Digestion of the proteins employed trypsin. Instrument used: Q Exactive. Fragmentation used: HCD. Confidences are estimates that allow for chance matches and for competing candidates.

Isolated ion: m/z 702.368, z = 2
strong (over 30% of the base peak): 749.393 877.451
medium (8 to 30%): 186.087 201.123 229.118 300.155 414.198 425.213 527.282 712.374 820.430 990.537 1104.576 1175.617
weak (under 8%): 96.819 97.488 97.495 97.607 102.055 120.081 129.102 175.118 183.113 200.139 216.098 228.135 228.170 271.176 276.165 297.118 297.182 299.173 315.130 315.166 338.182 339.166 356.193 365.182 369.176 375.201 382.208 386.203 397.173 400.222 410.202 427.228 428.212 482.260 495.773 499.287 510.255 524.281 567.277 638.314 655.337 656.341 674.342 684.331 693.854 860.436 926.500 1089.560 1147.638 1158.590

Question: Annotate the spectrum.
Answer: y1 +R at 175.12; y2 +Y at 338.18; y3 +S at 425.21; y4 +V at 524.28; y6 +PQ at 749.39; y6(2+) at 375.20; y7 +A at 820.43; y8 +G at 877.45; y9 +I at 990.54; y9(2+) at 495.77; y10 +N at 1104.58; y11 +A at 1175.62; b2 +VE at 229.12; b3 +A at 300.16; b4 +N at 414.20; b5 +I at 527.28; b7 +GA at 655.34; y11-NH3 at 1158.59; b4-NH3 at 397.17; b5-NH3 at 510.26; b6-NH3 at 567.28; b7-NH3 at 638.31; a2 at 201.12; a4 at 386.20; a5 at 499.29; p-NH3(2+) at 693.85; internal AN at 186.09; internal NI-CO at 200.14; internal NI at 228.14; internal EAN-H2O at 297.12; internal ANI at 299.17; internal EAN at 315.13; internal QVS at 315.17; internal ANIG at 356.19; internal EANI at 428.21; imm(E) at 102.06

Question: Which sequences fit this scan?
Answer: VEANIGAPQVSYR
Certainty: 99%